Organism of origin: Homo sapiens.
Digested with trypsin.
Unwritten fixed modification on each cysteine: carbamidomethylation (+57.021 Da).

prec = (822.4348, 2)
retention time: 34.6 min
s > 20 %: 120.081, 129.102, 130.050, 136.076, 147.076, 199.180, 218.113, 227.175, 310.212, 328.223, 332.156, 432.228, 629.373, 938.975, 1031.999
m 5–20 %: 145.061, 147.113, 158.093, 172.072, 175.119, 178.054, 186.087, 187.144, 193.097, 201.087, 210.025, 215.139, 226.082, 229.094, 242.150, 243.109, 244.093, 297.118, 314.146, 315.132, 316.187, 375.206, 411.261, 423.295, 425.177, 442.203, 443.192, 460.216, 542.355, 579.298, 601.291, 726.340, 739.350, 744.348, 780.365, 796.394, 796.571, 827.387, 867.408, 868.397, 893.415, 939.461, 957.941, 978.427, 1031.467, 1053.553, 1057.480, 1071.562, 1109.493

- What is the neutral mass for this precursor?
  Subtract 1.00728 from the m/z and multiply the result by 2: 1642.855 Da.

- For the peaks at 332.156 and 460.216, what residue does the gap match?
  Taking the difference yields 128.060, in agreement with glutamine (Q), residue mass 128.059.

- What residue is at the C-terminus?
  Glutamine, Q.

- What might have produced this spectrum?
  IITITGTQDQIQNAQ [99%]

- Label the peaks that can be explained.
  147.08 [y1], 199.18 [a2], 130.05 [y1-NH3], 218.11 [y2], 227.18 [b2], 310.21 [b3-H2O], 328.22 [b3], 332.16 [y3], 442.20 [y4-H2O], 423.30 [b4-H2O], 460.22 [y4], 443.19 [y4-NH3], 314.15 [y3-H2O], 201.09 [y2-NH3], 542.36 [b5], 315.13 [y3-NH3], 1071.56 [b10], 316.19 [internal TIT], 1053.55 [b10-H2O]

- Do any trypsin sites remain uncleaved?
  It has none.

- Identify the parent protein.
  Heterogeneous nuclear ribonucleoprotein K (HNRNPK, P61978), residues 434 to 448.

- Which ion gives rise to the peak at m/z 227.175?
  The signal at m/z 227.175 is annotated b2: the first 2 residues (II), charge 1+.